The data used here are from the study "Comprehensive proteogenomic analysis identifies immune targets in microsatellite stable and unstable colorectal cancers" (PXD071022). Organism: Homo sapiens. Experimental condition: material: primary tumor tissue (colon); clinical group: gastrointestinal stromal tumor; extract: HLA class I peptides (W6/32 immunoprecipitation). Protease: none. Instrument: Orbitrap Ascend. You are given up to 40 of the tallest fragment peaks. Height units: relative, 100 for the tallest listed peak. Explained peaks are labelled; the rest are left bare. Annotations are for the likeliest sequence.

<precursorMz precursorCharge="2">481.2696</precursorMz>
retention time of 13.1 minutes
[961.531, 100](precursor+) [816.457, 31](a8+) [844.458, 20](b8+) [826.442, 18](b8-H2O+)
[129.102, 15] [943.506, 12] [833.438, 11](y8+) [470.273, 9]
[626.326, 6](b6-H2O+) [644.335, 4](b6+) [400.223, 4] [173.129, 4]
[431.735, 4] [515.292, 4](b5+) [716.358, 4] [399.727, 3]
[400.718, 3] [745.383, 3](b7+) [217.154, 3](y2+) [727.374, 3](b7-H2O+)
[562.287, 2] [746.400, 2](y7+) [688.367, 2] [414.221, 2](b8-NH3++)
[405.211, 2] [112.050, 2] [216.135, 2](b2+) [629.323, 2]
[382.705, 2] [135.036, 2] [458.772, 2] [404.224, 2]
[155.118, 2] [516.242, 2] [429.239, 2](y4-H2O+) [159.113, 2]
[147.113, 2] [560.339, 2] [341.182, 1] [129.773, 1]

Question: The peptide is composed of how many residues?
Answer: 9 residues in total.

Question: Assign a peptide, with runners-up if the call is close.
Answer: KSNGKETVV
ID confidence: 95%
Alternative assignments: -

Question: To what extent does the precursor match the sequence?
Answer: The calculated m/z equals 481.2693; accordingly, the error equals +0.7 ppm.

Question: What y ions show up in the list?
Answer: y2, y7 and y8.